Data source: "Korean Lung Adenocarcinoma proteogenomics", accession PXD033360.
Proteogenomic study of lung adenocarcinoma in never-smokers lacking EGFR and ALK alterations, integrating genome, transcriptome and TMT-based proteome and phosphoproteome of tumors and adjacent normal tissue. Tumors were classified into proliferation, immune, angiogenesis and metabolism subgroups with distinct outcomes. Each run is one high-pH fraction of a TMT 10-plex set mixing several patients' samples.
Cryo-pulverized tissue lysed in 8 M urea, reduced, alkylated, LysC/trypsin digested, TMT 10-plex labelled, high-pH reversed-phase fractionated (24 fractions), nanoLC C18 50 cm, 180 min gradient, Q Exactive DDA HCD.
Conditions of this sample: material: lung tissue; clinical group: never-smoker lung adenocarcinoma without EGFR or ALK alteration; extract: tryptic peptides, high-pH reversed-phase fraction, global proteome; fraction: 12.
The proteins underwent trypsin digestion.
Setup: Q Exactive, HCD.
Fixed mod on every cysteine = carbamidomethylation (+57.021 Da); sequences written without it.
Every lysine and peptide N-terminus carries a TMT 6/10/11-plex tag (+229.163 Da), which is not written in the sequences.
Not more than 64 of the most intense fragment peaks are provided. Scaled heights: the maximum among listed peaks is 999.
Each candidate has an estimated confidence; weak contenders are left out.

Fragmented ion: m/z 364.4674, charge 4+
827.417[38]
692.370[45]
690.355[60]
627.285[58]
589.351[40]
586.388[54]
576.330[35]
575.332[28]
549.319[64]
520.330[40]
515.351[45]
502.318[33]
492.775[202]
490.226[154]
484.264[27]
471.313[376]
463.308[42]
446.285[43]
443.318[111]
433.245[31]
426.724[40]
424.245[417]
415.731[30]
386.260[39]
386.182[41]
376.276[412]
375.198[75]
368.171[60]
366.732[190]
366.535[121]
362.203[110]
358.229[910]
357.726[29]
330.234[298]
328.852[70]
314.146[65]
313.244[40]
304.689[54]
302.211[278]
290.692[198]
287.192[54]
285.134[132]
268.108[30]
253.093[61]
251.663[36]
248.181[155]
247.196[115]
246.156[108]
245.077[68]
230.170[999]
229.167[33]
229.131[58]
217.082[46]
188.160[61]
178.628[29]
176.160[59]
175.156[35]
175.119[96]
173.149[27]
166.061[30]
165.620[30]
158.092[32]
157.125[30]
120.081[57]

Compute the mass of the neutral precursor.
It is 1453.840 Da, since (m/z − 1.00728) × 4 gives that value.

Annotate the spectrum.
376.276 [y(1) +K]; 302.211 [y(3)++ +AR]; 366.732 [y(4)++ +E]; 424.245 [y(5)++ +D]; 492.775 [y(6)++ +H]; 328.852 [y(6)+++]; 549.319 [y(7)++ +L]; 358.229 [b(1) +Q]; 471.313 [b(2) +L]; 304.689 [b(3)++ +H]; 362.203 [b(4)++ +D]; 426.724 [b(5)++ +E]; 515.351 [y(2)-NH3]; 586.388 [y(3)-NH3]; 357.726 [y(4)-H2O++]; 415.731 [y(5)-NH3++]; 484.264 [y(6)-NH3++]; 330.234 [a(1)]; 443.318 [a(2)]; 217.082 [int. DE-CO]; 245.077 [int. DE]; 253.093 [int. HD]; 230.170 [intact tag]

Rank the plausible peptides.
QLHDEARK
Chance of being right: 0.99

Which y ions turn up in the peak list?
y1, y3, y4, y5, y6 and y7.

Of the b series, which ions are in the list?
b1, b2, b3, b4 and b5.

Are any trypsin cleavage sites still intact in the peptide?
The chain stayed uncut after R7, which makes 1.